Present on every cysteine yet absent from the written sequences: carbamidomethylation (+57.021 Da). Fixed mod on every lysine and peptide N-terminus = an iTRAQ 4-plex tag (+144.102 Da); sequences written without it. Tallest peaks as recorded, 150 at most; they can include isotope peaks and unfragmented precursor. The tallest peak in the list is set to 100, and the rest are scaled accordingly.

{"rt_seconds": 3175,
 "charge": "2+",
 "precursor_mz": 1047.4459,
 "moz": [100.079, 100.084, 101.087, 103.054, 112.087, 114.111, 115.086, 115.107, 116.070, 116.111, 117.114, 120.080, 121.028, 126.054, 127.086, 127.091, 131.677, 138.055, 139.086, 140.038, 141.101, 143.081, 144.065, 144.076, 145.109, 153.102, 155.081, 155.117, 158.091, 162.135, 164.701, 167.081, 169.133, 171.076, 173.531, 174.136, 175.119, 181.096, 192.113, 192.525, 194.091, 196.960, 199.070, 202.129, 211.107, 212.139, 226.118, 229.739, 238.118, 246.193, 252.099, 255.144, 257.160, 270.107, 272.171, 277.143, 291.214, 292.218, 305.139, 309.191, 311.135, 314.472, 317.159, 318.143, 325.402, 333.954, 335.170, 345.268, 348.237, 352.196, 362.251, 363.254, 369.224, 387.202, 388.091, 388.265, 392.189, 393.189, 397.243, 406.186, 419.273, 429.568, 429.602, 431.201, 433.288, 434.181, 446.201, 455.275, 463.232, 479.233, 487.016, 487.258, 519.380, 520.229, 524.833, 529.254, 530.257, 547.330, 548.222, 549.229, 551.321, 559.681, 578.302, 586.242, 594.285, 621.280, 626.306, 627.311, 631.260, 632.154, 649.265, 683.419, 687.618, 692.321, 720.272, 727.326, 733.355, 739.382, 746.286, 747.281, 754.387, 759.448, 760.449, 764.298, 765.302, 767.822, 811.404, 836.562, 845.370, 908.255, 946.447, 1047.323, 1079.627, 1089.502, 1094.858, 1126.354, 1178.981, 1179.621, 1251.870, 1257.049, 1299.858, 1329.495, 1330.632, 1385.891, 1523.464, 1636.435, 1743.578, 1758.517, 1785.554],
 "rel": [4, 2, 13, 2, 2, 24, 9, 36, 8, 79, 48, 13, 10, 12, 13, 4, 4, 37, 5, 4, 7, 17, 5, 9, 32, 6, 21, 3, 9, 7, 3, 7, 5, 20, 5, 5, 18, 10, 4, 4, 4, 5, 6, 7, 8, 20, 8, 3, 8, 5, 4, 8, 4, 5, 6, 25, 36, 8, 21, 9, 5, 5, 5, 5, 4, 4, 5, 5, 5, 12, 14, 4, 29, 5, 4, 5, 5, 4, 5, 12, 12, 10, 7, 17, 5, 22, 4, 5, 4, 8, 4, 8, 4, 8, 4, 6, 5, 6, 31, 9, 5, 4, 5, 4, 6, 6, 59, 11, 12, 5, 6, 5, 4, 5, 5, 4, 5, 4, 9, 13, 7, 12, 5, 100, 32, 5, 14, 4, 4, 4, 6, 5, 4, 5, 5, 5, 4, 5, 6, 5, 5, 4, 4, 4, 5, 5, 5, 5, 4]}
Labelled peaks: y1 +R 175.119, y2 +P 272.171, y3 +P 369.224, y4 +C 529.254, y5 +P 626.306, b1 +C 305.139, b2 +E 434.181, b3 +N 548.222, b4 +T 649.265, b5 +D 764.298, y1-17 158.091, y2-17 255.144, y3-17 352.196, b4-18 631.260, b5-18 746.286, a1 277.143, a2 406.186, a3 520.229, a4 621.280, int. DPG 270.107, int. PGY 318.143, R-17 immonium 112.087, cleaved tag 145.109, tag reporter 114.111, tag reporter 115.107, tag reporter 116.111, tag reporter 117.114, b3 iso1 549.229, y5 iso1 627.311, b5 iso1 765.302
Likeliest peptide: CENTDPGYNCLPCPPR
Confidence: 99%
PTMs: only the fixed ones | Monoisotopic mass: 2092.8887 Da | Error: -5.5 ppm | Bonds covered: 10 of 15 | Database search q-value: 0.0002 | Protein match: Thrombospondin-1 (THBS1, P07996) | Location: 608-623 | Organism: Homo sapiens | Neutral mass: 2092.877 Da | Order not shown by the fragments: P6-L11

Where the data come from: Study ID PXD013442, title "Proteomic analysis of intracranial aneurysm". The sample was sourced from Homo sapiens. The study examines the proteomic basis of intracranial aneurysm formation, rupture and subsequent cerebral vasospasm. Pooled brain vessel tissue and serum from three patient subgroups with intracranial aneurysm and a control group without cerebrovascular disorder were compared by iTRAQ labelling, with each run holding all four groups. Sample details: material: brain vessel tissue; groups in itraq mix: control and three intracranial aneurysm subgroups (pooled). Proteins were cut into peptides with trypsin. Spectra were acquired by HCD fragmentation; the instrument was LTQ Orbitrap.